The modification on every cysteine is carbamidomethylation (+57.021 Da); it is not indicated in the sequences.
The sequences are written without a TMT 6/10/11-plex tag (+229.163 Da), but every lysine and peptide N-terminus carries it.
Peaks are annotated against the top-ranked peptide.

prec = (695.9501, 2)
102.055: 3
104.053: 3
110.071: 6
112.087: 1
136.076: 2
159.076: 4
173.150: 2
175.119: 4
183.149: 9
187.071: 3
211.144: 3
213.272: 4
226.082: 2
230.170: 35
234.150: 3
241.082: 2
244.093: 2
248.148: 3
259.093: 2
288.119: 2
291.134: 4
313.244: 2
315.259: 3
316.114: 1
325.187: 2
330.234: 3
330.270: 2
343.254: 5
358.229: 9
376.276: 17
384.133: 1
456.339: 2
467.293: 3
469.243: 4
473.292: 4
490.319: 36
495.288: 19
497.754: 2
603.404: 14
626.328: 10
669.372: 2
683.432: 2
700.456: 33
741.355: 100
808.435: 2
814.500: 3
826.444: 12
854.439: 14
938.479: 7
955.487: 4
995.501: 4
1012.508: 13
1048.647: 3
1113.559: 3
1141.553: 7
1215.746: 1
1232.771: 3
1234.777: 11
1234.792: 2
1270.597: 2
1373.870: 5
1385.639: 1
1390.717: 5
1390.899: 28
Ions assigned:
* 175.119 = y1 +R
* 1048.647 = y7
* 343.254 = b1 +I
* 456.339 = b2 +L
* 315.259 = a1
* 1390.899 = parent
* 112.087 = immonium R-NH3
* 230.170 = tag ion
Hits: {"ILQAGFKR": "90%"}
Mods: only the fixed ones
Chemical formula: C59[13C]8H113N15[15N]2O14
Theoretical neutral mass: 1389.8862 Da
Precursor mass error: -0.4 ppm
Intensity explained: 16%
Bonds covered: 3 of 7
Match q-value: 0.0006
Source protein: Microtubule-associated protein RP/EB family member 1 (MAPRE1, Q15691)
Position in protein: 77-84
Species: Homo sapiens
Precursor neutral mass: 1389.886 Da
Stretches of unproven order: Q3-K7

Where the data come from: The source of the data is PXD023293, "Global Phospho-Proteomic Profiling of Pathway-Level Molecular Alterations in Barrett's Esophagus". Material from Homo sapiens was analysed. Experimental condition: material: esophageal biopsy; multiplexed: Barrett's esophagus, paired adjacent normal and non-Barrett's control biopsies. The digest was prepared with trypsin. The experiment used Q Exactive HF-X as its mass spectrometer. The software merged each recognised isotope cluster into one peak at charge 1.